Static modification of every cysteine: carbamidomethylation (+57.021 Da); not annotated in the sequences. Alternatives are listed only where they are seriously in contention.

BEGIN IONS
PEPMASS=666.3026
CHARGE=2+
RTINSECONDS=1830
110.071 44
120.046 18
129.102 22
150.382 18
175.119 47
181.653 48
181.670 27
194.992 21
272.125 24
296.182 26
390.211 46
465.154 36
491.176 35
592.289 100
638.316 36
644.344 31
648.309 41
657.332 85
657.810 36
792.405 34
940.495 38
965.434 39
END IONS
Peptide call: GESEHSIPAGPHN - 90%
Mods: none
Molecular formula: C55H82N18O21
Monoisotopic mass: 1330.5902 Da
Precursor error: +0.3 ppm
Backbone bonds with an ion: 3 of 12
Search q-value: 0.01
From protein: Conserved protein (Rv0825c, O53836)
Location: 201-213
Taxon: Mycobacterium tuberculosis
Measured neutral mass: 1330.591 Da
Order not fixed by the main ion series: G1-H5, S6-I7, P8-G10, P11-N13
Explained peaks: 592.289 [y6], 110.071 [imm H], 965.434 [b10], 792.405 [y8]

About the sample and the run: Organism: Mycobacterium tuberculosis H37Rv. Proteins were digested with trypsin. Recorded on Orbitrap Eclipse.